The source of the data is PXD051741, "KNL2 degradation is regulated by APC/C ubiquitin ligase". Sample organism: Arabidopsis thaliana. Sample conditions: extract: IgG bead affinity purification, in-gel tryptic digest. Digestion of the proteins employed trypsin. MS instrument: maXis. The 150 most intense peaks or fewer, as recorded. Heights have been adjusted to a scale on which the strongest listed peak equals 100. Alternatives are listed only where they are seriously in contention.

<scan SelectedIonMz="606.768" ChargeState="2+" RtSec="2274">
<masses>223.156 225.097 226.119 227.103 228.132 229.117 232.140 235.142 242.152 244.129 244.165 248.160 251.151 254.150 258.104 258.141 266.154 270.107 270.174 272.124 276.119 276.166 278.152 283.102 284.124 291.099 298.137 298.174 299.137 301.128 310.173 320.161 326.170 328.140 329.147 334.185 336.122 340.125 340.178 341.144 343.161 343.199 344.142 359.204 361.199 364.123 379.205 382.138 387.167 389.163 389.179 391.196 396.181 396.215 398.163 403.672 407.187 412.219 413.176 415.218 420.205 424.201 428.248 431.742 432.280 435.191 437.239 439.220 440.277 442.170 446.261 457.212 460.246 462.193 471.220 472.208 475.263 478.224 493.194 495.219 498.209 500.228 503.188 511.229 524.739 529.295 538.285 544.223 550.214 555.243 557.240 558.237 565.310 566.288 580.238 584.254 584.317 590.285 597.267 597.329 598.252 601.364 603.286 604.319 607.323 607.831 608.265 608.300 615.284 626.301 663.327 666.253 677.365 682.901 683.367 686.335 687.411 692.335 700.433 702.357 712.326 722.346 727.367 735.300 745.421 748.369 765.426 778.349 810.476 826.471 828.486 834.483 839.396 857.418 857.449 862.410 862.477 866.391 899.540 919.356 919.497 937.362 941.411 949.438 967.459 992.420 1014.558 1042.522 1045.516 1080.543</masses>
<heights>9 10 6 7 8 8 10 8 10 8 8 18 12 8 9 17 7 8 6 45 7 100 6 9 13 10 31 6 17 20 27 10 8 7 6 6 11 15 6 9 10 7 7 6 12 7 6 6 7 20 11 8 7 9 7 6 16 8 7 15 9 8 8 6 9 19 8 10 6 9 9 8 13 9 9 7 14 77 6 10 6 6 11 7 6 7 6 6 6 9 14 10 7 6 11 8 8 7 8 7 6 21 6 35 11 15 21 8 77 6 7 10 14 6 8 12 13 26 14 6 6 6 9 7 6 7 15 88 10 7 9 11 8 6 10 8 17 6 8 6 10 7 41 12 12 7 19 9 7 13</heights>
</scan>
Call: GDVYYHSDTR
Probability: 99%
Modifications: none | Chemical formula: C52H73N15O19 | Calculated mass: 1211.5207 Da | Bonds covered: 6 of 9 | Observed mass: 1211.521 Da | Specificity: one end was not made by the enzyme
Fragment matches: 276.166: y2, 391.196: y3, 478.224: y4, 615.284: y5, 778.349: y6, 941.411: y7, 272.124: b3, 435.191: b4, 598.252: b5, 735.300: b6, 937.362: b8, 597.267: y5-H2O, 580.238: b5-H2O, 919.356: b8-H2O, 244.129: a3, 340.125: internal HSD, 503.188: internal YHSD